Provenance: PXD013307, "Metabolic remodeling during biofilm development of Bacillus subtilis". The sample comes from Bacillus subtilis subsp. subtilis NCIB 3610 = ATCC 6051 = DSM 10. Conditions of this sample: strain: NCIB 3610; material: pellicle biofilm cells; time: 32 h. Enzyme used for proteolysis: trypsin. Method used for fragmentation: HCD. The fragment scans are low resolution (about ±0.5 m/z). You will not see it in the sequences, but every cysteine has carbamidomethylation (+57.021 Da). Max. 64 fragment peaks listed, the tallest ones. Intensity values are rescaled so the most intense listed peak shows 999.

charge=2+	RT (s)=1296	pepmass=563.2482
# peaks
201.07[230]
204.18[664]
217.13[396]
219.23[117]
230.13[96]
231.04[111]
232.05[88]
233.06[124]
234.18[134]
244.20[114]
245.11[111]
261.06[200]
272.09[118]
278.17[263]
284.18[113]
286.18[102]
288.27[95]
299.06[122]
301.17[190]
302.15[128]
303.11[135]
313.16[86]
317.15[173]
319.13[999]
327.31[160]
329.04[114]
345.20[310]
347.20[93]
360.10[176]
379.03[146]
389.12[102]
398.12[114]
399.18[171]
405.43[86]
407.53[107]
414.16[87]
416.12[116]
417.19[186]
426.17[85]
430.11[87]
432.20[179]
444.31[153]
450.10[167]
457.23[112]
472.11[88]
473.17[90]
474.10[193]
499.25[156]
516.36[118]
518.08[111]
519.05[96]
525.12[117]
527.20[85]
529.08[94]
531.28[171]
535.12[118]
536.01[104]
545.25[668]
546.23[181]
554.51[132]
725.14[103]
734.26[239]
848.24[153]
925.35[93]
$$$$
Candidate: YNNPTEEMK
Estimated probability: 99%
Chemical formula: C47H72N12O18S
Calculated mass: 1124.4808 Da
Precursor mass error: +0.9 ppm
Matched intensity: 19%
Cleavages seen: 2 of 8
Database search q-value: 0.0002
Protein: Stage V sporulation protein R (spoVR, P37875)
Taxon: Bacillus subtilis
Assignments: 261.06: b2-NH3 or y2-NH3, 278.17: y2 or b2, 319.13: y5++, 389.12: y3-H2O, 472.11: b4-NH3, 734.26: y6, 848.24: y7 or b7